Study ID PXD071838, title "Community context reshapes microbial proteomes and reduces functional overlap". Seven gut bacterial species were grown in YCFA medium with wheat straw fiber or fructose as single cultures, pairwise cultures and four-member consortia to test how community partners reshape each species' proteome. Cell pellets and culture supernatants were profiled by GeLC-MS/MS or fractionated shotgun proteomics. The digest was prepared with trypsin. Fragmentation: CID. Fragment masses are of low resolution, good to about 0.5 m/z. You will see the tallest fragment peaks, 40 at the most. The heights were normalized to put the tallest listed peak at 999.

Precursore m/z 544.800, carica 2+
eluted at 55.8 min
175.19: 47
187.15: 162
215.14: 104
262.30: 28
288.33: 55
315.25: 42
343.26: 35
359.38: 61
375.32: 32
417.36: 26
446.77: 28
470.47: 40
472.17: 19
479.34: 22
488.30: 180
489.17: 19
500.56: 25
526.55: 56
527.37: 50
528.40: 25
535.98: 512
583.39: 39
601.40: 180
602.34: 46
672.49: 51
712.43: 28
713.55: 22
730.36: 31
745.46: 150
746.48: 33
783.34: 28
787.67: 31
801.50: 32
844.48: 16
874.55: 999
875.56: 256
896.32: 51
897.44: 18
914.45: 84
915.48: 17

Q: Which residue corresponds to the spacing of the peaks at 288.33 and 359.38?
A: The gap equals 71.05 and corresponds to alanine (A), which has a residue mass of 71.04.

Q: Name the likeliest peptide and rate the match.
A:
* TISDAIEAIR (very high, 99%)

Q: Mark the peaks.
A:
| m/z | ion |
|---|---|
| 175.19 | y1 |
| 288.33 | y2 |
| 359.38 | y3 |
| 672.49 | y6 |
| 874.55 | y8 |
| 215.14 | b2 |
| 417.36 | b4 |
| 730.36 | b7 |
| 801.50 | b8 |
| 914.45 | b9 |
| 712.43 | b7-H2O |
| 187.15 | a2 |
| 488.30 | b5 or y4 |
| 601.40 | y5 or b6 |
| 535.98 | precursor-H2O++ |
| 875.56 | y8 M+1 |
| 915.48 | b9 M+1 |

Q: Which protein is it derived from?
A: Putative cell wall binding repeat-containing protein (SAMN02745229_04032, A0A1M6G673, Butyrivibrio fibrisolvens), residues 642 to 651.

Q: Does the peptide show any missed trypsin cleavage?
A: None were missed.

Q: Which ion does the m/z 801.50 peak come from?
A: The ion b8 gives the peak at m/z 801.50; it corresponds to the first 8 residues (TISDAIEA), charge 1+.

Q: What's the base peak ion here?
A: That's y8 at m/z 874.55, in other words the last 8 residues (SDAIEAIR), charge 1+.